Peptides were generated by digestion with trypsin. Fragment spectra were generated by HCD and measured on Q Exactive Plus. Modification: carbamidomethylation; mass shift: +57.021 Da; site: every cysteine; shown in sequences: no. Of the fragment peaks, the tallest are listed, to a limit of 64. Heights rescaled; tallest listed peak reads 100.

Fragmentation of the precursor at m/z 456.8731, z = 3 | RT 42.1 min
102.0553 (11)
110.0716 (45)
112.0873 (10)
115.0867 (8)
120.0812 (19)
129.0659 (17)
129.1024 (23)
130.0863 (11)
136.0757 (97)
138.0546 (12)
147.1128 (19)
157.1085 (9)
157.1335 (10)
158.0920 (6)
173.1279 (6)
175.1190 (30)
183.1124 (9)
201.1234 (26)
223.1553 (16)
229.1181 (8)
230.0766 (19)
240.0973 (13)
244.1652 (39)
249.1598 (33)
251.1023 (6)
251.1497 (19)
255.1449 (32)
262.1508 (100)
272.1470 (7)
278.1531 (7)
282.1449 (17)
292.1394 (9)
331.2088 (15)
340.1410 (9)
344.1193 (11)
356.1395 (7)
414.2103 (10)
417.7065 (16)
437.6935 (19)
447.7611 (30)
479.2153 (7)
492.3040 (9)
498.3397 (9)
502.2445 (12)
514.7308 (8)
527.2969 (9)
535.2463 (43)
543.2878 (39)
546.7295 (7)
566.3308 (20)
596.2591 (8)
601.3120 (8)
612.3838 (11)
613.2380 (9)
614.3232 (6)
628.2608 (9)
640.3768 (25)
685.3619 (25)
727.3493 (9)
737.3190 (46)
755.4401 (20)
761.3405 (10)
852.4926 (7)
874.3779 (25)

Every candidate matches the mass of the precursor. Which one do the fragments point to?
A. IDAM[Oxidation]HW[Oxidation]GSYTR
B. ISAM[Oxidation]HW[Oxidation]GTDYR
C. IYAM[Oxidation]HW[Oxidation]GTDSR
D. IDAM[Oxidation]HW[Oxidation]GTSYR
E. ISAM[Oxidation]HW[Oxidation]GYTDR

C, i.e. IYAM[Oxidation]HW[Oxidation]GTDSR. Looking at matched b and y ions, we get 3 for A, 3 for B, 8 for C, 3 for D and 3 for E.

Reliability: 0.90
Explained peaks:
- 110.0716: immonium H
- 112.0873: immonium R-NH3
- 136.0757: immonium Y
- 157.1085: y1-H2O
- 158.0920: y1-NH3
- 175.1190: y1
- 249.1598: a2
- 262.1508: y2
- 356.1395: internal-AM[Oxidation]H
- 437.6935: y7(2+)
- 514.7308: y9-CH4SO(2+)
- 535.2463: y5
- 546.7295: y9(2+)
- 596.2591: y10-CH4SO(2+)
- 628.2608: y10(2+)
- 737.3190: y6
- 874.3779: y7